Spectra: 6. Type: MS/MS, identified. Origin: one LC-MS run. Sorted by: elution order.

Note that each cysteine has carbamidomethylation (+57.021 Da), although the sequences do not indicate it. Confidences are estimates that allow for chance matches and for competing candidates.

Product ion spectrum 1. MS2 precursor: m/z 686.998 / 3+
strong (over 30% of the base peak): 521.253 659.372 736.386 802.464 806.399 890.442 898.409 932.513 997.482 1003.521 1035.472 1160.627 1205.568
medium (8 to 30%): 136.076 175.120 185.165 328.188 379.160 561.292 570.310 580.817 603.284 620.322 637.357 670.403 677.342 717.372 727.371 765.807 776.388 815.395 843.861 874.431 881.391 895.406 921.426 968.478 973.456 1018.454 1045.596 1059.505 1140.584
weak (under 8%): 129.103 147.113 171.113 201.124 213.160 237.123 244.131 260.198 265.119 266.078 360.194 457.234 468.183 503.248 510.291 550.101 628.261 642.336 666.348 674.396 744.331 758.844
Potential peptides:
1) IGVCLDTCHLYSAGHDIK - very high
Mods: only the fixed ones
Chemical formula: C88H139N25O28S2
Theoretical neutral mass: 2057.9663 Da
Matched intensity: 16%
Bonds covered: 11 of 17
Peak identities: {"y1": 147.113, "y2": 260.198, "y7": 727.371, "y8": 890.442, "y9": 1003.521, "y10": 1140.584, "y13++": 758.844, "y14++": 815.395, "y15++": 895.406, "y17++": 973.456, "b2": 171.113, "y1-H2O": 129.103, "Imm-Y": 136.076}

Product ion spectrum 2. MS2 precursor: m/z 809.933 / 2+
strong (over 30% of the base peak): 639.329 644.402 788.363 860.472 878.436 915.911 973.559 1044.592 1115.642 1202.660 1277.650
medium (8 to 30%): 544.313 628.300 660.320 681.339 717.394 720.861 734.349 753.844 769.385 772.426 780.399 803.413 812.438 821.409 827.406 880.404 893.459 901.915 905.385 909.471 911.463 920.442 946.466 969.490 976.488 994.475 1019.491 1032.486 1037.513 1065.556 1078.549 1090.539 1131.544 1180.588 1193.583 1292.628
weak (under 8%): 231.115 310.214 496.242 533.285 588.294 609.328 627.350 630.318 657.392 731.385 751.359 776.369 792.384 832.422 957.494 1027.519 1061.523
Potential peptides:
1) ESSLSAALSEPSLLSK - high
Mods: none
Chemical formula: C69H119N17O27
Theoretical neutral mass: 1617.8461 Da
Matched intensity: 23%
Bonds covered: 6 of 15
Peak identities: {"y6": 644.402, "y8": 860.472, "y9": 973.559, "y10": 1044.592, "y11": 1115.642, "y12": 1202.660, "b7-H2O": 628.300}

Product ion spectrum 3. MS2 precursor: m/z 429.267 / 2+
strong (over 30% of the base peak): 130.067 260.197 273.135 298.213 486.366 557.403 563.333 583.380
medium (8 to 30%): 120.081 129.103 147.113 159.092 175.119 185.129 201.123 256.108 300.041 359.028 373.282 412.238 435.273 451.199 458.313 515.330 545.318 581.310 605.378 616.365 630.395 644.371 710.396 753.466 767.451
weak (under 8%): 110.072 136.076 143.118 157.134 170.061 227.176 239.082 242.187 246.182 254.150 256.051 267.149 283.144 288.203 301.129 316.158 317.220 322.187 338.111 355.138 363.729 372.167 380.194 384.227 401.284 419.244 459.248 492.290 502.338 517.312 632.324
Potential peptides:
1) NWAILLK - very high
Mods: none
Chemical formula: C42H68N10O9
Theoretical neutral mass: 856.5171 Da
Matched intensity: 38%
Bonds covered: 5 of 6
Peak identities: {"y1": 147.113, "y2": 260.197, "y3": 373.282, "y4": 486.366, "y5": 557.403, "b2": 301.129, "b3": 372.167, "y1-H2O": 129.103, "y2-H2O": 242.187, "y6-NH3++": 363.729, "b3-NH3": 355.138, "b5-NH3": 581.310, "a2": 273.135, "int. AIL": 298.213, "Imm-W": 159.092}

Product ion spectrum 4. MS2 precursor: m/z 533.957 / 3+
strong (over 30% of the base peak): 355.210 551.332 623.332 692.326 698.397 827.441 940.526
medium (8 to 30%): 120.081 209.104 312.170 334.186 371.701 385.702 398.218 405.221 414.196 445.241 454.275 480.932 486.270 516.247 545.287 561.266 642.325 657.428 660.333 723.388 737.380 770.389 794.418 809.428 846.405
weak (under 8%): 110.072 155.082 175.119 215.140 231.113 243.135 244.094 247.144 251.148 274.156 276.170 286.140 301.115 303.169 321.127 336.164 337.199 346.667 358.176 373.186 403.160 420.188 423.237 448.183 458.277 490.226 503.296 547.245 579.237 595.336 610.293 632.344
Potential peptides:
1) LGDQFVLEFPVHAK - very high
Mods: none
Chemical formula: C76H114N18O20
Theoretical neutral mass: 1598.8457 Da
Matched intensity: 56%
Bonds covered: 9 of 13
Peak identities: {"y3": 355.210, "y4": 454.275, "y5": 551.332, "y5++": 276.170, "y6": 698.397, "y7": 827.441, "y8": 940.526, "b3": 286.140, "b4": 414.196, "b5": 561.266, "b6": 660.333, "y3-H2O": 337.199, "y7-H2O": 809.428, "y7-H2O++": 405.221, "b6-H2O": 642.325, "a6": 632.344, "int. HA": 209.104, "int. LE-CO": 215.140, "int. LE": 243.135, "int. DQ": 244.094, "int. FV": 247.144, "int. GDQ": 301.115, "int. PVH": 334.186, "int. GDQF": 448.183, "int. DQFV": 490.226, "Imm-H": 110.072, "Imm-F": 120.081}

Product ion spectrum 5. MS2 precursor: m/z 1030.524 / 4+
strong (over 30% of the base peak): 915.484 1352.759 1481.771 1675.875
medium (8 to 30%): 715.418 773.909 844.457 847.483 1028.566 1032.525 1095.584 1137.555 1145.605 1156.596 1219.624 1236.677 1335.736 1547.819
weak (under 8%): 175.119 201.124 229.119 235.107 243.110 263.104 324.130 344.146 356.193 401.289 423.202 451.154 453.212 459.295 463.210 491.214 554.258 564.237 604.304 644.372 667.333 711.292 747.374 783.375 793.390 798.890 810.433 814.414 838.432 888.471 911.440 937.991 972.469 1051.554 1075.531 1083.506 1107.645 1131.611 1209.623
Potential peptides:
1) DIDFLTDVHTPLSEVM[+15.9949]TSDLVVGHEPVQLAEANELLR - high
Mods: oxidation on M16
Chemical formula: C180H288N46O62S
Theoretical neutral mass: 4118.0518 Da
Matched intensity: 60%
Bonds covered: 16 of 36
Peak identities: {"y1": 175.119, "y3": 401.289, "y5": 644.372, "y6": 715.418, "y7": 844.457, "y8": 915.484, "y9": 1028.566, "y12": 1352.759, "y13": 1481.771, "y15": 1675.875, "y15++": 838.432, "y19++": 1051.554, "y21++": 1145.605, "b2": 229.119, "b3": 344.146, "b4": 491.214, "b5": 604.304, "y12-NH3": 1335.736, "b14-H2O++": 783.375, "a2": 201.124, "int. DF-CO": 235.107, "int. DF": 263.104, "int. GHE": 324.130, "int. VGHE": 423.202, "int. TDVH": 453.212}

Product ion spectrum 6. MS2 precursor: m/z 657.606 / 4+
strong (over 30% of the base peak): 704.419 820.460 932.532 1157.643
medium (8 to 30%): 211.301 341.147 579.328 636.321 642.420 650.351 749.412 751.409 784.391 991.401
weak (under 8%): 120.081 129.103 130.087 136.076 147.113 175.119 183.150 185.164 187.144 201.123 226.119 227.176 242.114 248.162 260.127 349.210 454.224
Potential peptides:
1) LPPDVQVALFSATMPQDILELTTK - high
Mods: none
Chemical formula: C119H195N27O37S
Theoretical neutral mass: 2626.3928 Da
Matched intensity: 79%
Bonds covered: 9 of 23
Peak identities: {"y1": 147.113, "y2": 248.162, "y3": 349.210, "y6": 704.419, "y8": 932.532, "y10": 1157.643, "y10++": 579.328, "b6": 650.351, "b7": 749.412, "b8": 820.460, "y1-H2O": 129.103, "y1-NH3": 130.087, "a2": 183.150, "int. PQ": 226.119, "int. IL": 227.176, "int. SAT-H2O": 242.114, "int. SAT": 260.127, "int. PQD": 341.147, "Imm-F": 120.081}

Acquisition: The study covers Homo sapiens and Toxoplasma gondii RH. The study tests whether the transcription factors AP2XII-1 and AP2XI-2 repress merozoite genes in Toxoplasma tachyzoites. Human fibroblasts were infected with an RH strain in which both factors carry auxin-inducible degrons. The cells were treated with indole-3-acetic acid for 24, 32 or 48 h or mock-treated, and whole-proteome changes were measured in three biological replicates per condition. Recorded for this sample: strain: RH AP2XII-1 mAID / AP2XI-2 mAID; material: infected human foreskin fibroblast cells; genotype: AP2XII-1 and AP2XI-2 conditional double knockdown (auxin-inducible degron); treatment: indole-3-acetic acid (AP2 depletion); time: 48 h; medium: DMEM with 10% fetal bovine serum. Peptides were produced with trypsin as the protease. MS used: Q Exactive HF.